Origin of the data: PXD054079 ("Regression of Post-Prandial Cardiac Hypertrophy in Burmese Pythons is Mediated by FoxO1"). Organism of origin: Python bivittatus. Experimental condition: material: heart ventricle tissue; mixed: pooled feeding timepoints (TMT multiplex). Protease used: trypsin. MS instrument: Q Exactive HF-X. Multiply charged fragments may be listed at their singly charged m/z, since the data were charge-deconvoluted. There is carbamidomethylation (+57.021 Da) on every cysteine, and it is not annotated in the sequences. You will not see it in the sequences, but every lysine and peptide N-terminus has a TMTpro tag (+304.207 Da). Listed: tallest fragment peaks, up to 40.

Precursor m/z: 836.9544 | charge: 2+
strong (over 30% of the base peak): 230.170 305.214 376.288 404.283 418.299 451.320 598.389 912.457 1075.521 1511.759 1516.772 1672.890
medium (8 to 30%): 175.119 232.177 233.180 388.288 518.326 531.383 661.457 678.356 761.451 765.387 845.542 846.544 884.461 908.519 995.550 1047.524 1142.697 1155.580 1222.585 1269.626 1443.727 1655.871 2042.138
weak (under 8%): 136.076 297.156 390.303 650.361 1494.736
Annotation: 136.076: Y immonium, 305.214: intact tag, 376.288: a1, 404.283: b1, 451.320: y1, 518.326: b2, 598.389: y2, 650.361: a3, 678.356: b3, 761.451: y3, 765.387: b4, 884.461: a5, 908.519: y4, 912.457: b5, 995.550: y5, 1047.524: a6, 1075.521: b6, 1155.580: y6, 1222.585: b7, 1269.626: y7, 1672.890: prec
Best candidate: VNCSFYFK
Conf.: secure
Modified residues: only the fixed ones; Chemical formula: C66[13C]14H119N13[15N]4O19S; Theoretical neutral mass: 1671.8940 Da; Precursor mass error: +0.2 ppm; Intensity explained: 57%; Cleavages seen: 7 of 7